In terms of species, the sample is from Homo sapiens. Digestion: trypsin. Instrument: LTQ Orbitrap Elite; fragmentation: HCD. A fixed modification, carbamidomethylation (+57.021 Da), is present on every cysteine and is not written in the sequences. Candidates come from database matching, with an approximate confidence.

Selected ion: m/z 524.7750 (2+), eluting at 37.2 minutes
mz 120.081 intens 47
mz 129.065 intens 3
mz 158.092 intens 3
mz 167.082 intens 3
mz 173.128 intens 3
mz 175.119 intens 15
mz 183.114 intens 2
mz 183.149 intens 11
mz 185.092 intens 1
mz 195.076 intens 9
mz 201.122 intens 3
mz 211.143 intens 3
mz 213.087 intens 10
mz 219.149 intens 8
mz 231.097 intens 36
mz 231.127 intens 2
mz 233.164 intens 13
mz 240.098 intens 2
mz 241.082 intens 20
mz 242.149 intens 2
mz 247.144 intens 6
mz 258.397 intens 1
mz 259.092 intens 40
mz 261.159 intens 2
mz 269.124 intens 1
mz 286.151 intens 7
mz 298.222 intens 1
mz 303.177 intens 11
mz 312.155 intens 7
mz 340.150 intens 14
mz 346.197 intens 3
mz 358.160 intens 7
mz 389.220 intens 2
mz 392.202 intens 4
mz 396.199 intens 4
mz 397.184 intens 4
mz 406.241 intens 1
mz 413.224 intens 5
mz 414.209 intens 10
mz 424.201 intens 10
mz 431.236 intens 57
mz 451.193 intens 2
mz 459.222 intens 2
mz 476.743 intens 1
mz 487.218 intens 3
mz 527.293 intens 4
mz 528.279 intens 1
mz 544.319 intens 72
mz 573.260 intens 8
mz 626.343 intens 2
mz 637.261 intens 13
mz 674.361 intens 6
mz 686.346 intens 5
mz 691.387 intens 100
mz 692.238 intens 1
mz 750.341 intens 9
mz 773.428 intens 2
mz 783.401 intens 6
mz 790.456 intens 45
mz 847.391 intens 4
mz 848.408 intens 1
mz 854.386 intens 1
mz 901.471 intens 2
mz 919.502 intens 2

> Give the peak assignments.
ion	m/z
y1	175.12
y2	303.18
y3	431.24
y4	544.32
y5	691.39
y5++	346.20
y6	790.46
y7	919.50
b2	259.09
b3	358.16
y1-NH3	158.09
y2-NH3	286.15
y3-H2O	413.22
y3-NH3	414.21
y4-NH3	527.29
y5-NH3	674.36
y6-NH3	773.43
b2-H2O	241.08
b3-H2O	340.15
b4-H2O	487.22
a2	231.10
int VF-CO	219.15
int FI-CO	233.16
int IQ	242.15
int VF	247.14
int FI	261.16
int FIQ	389.22
imm F	120.08

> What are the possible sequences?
{"EEVFIQQR": "99%"}
Further peaks fit a co-eluting peptide: LSPLGEEM[Oxidation]R, charge 2, m/z 524.26; its peaks: b2 201.12, y3 451.19, y5 637.26, y6 750.34, y7 847.39